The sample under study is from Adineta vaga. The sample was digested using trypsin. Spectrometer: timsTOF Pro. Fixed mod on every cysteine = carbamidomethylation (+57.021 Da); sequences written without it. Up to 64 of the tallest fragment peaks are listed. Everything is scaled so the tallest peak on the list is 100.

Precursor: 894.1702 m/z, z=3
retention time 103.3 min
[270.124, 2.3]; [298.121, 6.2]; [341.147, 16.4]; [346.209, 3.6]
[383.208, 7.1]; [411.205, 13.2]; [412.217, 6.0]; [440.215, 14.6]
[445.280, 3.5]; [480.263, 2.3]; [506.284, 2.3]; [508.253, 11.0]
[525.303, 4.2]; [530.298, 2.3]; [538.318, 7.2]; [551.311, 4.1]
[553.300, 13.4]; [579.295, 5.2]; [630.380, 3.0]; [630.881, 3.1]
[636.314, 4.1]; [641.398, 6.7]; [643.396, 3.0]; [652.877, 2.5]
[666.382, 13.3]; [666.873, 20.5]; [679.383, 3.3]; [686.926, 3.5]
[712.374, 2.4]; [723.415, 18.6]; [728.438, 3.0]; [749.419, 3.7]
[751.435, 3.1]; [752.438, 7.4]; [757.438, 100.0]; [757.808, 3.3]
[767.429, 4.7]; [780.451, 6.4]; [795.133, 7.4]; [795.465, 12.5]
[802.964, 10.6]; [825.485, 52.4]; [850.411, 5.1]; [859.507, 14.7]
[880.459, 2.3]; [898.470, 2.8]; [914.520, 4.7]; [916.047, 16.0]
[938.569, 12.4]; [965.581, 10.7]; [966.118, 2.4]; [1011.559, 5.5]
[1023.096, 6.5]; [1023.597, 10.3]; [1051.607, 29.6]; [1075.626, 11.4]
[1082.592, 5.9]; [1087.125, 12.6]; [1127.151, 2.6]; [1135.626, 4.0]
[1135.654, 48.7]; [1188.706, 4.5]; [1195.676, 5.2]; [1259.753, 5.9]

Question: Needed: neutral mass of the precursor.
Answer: The m/z less the proton mass (1.00728), all multiplied by 3, is 2679.489 Da.

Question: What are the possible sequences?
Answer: (pyro)-QWLPAGDVLLTMIAIHLPSPVVAQK
How sure: 0.99
Close rivals: n/a

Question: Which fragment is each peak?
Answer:
- a2, 270.124
- b2, 298.121
- int(PAGD), 341.147
- y3, 346.209
- a3, 383.208
- b3, 411.205
- int(PAGDV), 440.215
- y4, 445.280
- a4, 480.263
- b4, 508.253
- y10++, 538.318
- int(PAGDVL), 553.300
- b5, 579.295
- y12++, 630.380
- y12++ isotope, 630.881
- b6, 636.314
- y6, 641.398
- y13++, 686.926
- y7, 728.438
- y14++, 752.438
- y22+++, 757.438
- y23+++, 795.133
- y23+++ isotope, 795.465
- y15++, 802.964
- y8, 825.485
- b8, 850.411
- y16++, 859.507
- y17++, 916.047
- y9, 938.569
- y18++, 965.581
- b19-H2O++, 1011.559
- y19++, 1023.096
- y19++ isotope, 1023.597
- y20++, 1051.607
- y10, 1075.626
- y21++, 1087.125
- y22-NH3++, 1127.151
- y22++, 1135.654
- y11, 1188.706
- y12, 1259.753